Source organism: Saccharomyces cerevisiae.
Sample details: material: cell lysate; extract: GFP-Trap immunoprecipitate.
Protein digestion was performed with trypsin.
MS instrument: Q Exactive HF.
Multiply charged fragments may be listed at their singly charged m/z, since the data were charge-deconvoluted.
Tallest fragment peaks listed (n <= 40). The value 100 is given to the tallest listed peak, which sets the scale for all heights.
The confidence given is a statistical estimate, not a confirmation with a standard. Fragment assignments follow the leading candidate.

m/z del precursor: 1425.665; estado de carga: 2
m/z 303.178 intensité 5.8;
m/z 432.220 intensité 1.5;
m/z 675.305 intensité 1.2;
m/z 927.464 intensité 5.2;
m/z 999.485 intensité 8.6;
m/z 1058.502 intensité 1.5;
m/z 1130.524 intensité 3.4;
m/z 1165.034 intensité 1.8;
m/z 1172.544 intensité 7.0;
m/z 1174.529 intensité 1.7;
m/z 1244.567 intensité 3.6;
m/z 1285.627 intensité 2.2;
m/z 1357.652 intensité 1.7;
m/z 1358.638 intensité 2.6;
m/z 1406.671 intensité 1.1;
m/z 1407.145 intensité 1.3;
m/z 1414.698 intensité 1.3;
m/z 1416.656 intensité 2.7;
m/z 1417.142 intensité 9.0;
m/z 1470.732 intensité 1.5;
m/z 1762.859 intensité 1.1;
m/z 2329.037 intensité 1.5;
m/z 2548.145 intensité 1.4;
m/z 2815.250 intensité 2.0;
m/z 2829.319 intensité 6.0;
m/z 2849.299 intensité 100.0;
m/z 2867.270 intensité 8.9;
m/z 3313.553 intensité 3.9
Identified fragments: 1417.142 is p-NH3++; 999.485 is y8; 303.178 is y2; 1244.567 is y10; 1130.524 is y9; 1416.656 is p-H2O++; 1357.652 is y11; 1470.732 is y12; 432.220 is y3; 2548.145 is b21; 675.305 is y5
Matches:
#1 FNKDQQSAFYEILNMPNLNEEQR + a sodium ion in place of a proton (+21.982 Da) (site open): possible, 40%
#2 another sequence or form: possible, 60%